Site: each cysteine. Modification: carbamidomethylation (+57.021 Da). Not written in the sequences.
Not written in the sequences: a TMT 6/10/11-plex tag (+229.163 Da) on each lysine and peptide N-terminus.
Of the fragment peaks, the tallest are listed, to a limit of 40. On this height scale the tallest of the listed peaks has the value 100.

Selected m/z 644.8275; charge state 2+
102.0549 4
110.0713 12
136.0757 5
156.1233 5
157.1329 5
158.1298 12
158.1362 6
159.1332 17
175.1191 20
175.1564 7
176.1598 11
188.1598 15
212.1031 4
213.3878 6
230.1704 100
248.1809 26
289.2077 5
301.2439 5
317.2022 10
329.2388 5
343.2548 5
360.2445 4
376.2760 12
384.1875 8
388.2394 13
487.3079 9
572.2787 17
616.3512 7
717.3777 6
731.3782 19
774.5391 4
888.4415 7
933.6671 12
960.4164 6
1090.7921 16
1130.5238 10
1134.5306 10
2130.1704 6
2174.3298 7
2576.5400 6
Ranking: {"VSWDGNPER": "99%"}
Calculated monoisotopic mass: 1287.6411 Da
Error: -0.5 ppm
Explained intensity: 38%
Bond coverage: 4 of 8
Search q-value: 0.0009
Observed mass: 1287.640 Da
Stretches of unproven order: S2-D4, G5-N6, P7-E8
Annotated peaks:
175.1191 → y1
572.2787 → y5
960.4164 → y8
329.2388 → b1
717.3777 → b4
888.4415 → b6
384.1875 → y3-17
301.2439 → a1
102.0549 → imm. E
230.1704 → intact tag

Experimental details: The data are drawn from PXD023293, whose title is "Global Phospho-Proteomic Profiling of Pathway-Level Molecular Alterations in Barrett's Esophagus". Species: Homo sapiens. The sample: material: esophageal biopsy; multiplexed: Barrett's esophagus, paired adjacent normal and non-Barrett's control biopsies. Digestion enzyme: trypsin. Run on Q Exactive HF-X. The software merged each recognised isotope cluster into one peak at charge 1.